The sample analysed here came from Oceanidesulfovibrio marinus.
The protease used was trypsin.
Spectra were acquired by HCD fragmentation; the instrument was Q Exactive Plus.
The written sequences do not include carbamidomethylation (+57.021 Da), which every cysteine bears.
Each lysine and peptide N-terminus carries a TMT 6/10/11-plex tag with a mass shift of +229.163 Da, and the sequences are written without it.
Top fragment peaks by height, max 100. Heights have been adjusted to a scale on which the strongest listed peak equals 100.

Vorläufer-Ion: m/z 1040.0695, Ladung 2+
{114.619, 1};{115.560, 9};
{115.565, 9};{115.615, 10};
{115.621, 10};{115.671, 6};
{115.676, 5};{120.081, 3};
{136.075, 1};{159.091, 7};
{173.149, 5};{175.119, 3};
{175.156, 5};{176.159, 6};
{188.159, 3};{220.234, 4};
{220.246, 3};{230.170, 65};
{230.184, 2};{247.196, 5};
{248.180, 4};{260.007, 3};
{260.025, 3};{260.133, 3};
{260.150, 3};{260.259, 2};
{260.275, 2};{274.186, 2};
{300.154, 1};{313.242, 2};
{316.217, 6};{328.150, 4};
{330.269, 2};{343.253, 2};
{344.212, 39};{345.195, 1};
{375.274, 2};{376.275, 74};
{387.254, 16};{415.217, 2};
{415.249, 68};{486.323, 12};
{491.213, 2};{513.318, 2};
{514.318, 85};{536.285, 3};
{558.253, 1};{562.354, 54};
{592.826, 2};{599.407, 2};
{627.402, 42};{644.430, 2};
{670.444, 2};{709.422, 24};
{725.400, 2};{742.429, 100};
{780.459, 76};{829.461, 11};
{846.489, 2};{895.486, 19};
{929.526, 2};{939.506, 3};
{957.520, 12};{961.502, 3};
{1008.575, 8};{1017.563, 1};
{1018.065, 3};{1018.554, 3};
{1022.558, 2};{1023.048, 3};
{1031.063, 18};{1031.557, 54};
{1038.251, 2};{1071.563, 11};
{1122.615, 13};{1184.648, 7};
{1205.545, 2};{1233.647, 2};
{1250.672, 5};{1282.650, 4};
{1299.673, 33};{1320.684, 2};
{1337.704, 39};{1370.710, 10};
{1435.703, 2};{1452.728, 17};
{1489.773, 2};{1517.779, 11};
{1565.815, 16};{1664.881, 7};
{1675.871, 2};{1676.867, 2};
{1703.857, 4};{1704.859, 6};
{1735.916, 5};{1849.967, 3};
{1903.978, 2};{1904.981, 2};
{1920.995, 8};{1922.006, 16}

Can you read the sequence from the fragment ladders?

Neutral mass 2078.124 Da (precursor m/z 1040.0695, 2+).

From the C-terminus, the y series, with water plus one proton (19.018) as its origin:
y1 376.275: +357.257 = K(+229.16)
y2 562.354: +186.079 = W
y3 709.422: +147.068 = F
y4 780.459: +71.037 = A
y5 895.486: +115.027 = D
y6 1008.575: +113.089 = L/I
y7 1122.615: +114.040 = N
y8 1250.672: +128.057 = Q
y9 1337.704: +87.032 = S
y10 1452.728: +115.024 = D
y11 1565.815: +113.087 = L/I
y12 1664.881: +99.066 = V
y13 1735.916: +71.035 = A
Step from the last y ion to MH+: 343.22 = N with the terminal +229.16

The b series goes from the N-terminus, and its starting value is a proton (1.007):
b1 344.212: +343.205 = N with the terminal +229.16
b2 415.249: +71.037 = A
b3 514.318: +99.069 = V
b4 627.402: +113.084 = L/I
b5 742.429: +115.027 = D
b6 829.461: +87.032 = S
b7 957.520: +128.059 = Q
b8 1071.563: +114.043 = N
b9 1184.648: +113.085 = L/I
b10 1299.673: +115.025 = D
b11 1370.710: +71.037 = A
b12 1517.779: +147.069 = F
b13 1703.857: +186.078 = W
MH+ - H2O - last b ion: 357.26 = K(+229.16)

With a calculated mass of 2078.120 Da, NAVLDSQNLDAFWK is the matched peptide. The mass differences alone cannot distinguish L from I.

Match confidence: 99%
Fragment ions:
120.081  imm(F)
159.091  imm(W)
230.170  intact tag
300.154  internal-LDA
316.217  a_1
344.212  b_1
376.275  y_1
387.254  a_2
415.217  internal-VLDS
415.249  b_2
486.323  a_3
514.318  b_3
562.354  y_2
599.407  a_4
627.402  b_4
709.422  y_3
725.400  b_5-NH3
742.429  b_5
780.459  y_4
829.461  b_6
895.486  y_5
929.526  a_7
939.506  b_7-H2O
957.520  b_7
1008.575  y_6
1031.063  p-H2O²⁺
1031.557  p-NH3²⁺
1071.563  b_8
1122.615  y_7
1184.648  b_9
1233.647  y_8-NH3
1250.672  y_8
1282.650  b_10-NH3
1299.673  b_10
1320.684  y_9-NH3
1337.704  y_9
1370.710  b_11
1435.703  y_10-NH3
1452.728  y_10
1517.779  b_12
1565.815  y_11
1664.881  y_12
1675.871  a_13
1676.867  a_13 M+1
1703.857  b_13
1704.859  b_13 M+1
1735.916  y_13